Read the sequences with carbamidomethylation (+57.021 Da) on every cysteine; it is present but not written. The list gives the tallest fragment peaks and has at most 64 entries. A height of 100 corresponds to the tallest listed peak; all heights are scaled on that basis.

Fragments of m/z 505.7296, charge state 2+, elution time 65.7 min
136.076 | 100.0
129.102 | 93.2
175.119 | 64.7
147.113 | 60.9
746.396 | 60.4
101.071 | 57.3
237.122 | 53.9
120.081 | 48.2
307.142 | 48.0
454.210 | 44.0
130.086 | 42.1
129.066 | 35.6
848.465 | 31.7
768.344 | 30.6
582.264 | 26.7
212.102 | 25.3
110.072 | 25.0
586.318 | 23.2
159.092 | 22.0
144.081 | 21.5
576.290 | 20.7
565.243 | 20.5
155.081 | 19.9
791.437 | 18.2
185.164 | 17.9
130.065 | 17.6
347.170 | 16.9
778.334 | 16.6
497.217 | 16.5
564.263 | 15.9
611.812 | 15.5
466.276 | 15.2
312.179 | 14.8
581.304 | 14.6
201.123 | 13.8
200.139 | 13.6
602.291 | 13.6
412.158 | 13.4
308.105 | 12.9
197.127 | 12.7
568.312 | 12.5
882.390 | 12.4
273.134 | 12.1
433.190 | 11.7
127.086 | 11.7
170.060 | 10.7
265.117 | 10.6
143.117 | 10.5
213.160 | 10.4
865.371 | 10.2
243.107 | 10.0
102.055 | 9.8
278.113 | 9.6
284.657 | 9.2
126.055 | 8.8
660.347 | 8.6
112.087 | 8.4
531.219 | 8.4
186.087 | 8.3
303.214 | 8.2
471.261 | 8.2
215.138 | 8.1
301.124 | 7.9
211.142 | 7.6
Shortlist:
* GANWQFCK 0.99
Modifications: only the fixed ones; Theoretical neutral mass: 1009.4440 Da; Error: +0.7 ppm; Share of listed intensity explained: 41%; Bond coverage: 6 of 7; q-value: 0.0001; Measured neutral mass: 1009.445 Da; Residues whose order the peaks leave open: G1-A2
Labelled peaks:
101.071	a2
120.081	imm. F
129.066	b2
129.102	y1-H2O
130.086	y1-NH3
147.113	y1
159.092	imm. W
243.107	b3
307.142	y2
412.158	b4-NH3
433.190	y6-NH3++
454.210	y3
497.217	precursor-NH3++
565.243	y4-NH3
582.264	y4
768.344	y5
865.371	y6-NH3
882.390	y6
Probable co-eluting peptide: VKQDMPPPGGYGPIDYKR [z=4] - y1 175.119, y2 303.214, y3 466.276, y4 581.304, b5 602.291, y6 791.437, y7 848.465

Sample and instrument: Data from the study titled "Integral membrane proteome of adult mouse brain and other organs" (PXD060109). The biological source of the sample is Mus musculus. Sample details: genotype: wild type; material: spleen; extract: integral membrane fraction (carbonate-extracted); time: adult. The digest was prepared with trypsin.